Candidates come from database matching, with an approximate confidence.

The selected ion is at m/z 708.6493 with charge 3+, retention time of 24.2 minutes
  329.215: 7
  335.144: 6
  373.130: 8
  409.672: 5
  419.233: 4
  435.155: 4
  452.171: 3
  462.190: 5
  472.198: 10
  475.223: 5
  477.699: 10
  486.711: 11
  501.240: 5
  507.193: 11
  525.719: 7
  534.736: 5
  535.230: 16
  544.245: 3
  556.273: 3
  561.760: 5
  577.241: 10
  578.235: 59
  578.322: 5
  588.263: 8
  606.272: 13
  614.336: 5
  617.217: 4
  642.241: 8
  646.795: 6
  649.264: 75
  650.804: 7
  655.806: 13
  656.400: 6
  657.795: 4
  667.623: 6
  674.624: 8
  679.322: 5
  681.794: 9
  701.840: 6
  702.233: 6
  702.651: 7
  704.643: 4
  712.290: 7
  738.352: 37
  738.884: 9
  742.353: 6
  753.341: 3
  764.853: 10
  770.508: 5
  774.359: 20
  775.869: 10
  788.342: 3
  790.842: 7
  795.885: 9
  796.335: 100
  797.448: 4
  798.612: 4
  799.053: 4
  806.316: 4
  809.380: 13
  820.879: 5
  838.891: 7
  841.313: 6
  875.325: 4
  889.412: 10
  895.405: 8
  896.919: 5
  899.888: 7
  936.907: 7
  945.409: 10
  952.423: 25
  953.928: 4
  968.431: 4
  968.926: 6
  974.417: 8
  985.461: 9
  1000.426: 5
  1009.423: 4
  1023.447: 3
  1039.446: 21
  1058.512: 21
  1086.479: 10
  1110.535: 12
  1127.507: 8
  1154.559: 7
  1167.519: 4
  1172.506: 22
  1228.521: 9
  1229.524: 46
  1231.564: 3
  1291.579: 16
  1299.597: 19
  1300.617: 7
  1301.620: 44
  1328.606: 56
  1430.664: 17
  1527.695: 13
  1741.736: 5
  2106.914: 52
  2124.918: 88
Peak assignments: 335.144: y2 +C[Carbamidomethyl]R | 507.193: y4 +GD | 578.235: y5 +A | 649.264: y6 +A | 796.335: y7 +F | 895.405: y8 +V | 952.423: y9 +G | 1039.446: y10 +S | 968.431: y18++ | 486.711: b9++ | 1172.506: b11 +LS | 1229.524: b12 +G | 1328.606: b13 +V | 738.352: b14++ +F | 809.380: b16++ +AA | 477.699: b9-H2O++ | 534.736: b10-NH3++ | 606.272: b12-H2O++ | 655.806: b13-H2O++ | 764.853: b15-H2O++ | 1300.617: a13 | 702.651: prec-H2O+++ | 968.926: y18++ isotope
Likeliest peptide: TSPGHYNTNLSGVFAAGDC[Carbamidomethyl]R, probability 0.99
PTMs: carbamidomethylation on C19 | Elemental formula: C89H134N28O31S | Calculated mass: 2122.9491 Da | Precursor mass error: -10.8 ppm | Backbone bonds with an ion: 10 of 19 | Organism: Periconia digitata

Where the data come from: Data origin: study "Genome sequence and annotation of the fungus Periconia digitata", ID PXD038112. The sample under study is from Periconia digitata. Peptides were produced with trypsin as the protease. The spectra were recorded on timsTOF Pro.